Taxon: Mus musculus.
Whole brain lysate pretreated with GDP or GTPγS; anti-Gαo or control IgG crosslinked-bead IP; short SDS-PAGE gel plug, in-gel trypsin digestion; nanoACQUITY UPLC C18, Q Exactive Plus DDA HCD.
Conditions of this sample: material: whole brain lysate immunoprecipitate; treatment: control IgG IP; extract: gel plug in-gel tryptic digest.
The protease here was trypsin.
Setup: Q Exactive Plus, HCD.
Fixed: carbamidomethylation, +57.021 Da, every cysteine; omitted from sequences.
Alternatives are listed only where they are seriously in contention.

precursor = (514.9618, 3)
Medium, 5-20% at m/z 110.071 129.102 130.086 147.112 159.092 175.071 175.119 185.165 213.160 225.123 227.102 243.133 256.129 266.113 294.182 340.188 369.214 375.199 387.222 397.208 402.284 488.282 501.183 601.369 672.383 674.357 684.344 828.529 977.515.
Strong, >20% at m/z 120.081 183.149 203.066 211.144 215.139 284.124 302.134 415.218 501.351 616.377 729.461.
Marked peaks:
y1	147.112
y2	294.182
y5	672.383
y8	977.515
b2	211.144
y1-H2O	129.102
y1-NH3	130.086
a2	183.149
H immonium	110.071
F immonium	120.081
Match: LPLELGTFHQLFK
ID confidence: 90%
Elemental formula: C75H115N17O18; Calculated mass: 1541.8606 Da; Error: +1.9 ppm; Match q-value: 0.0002; Organism: Mus musculus; Order not fixed by the main ion series: L1-P2, L3-L5, G6-F8, H9-L11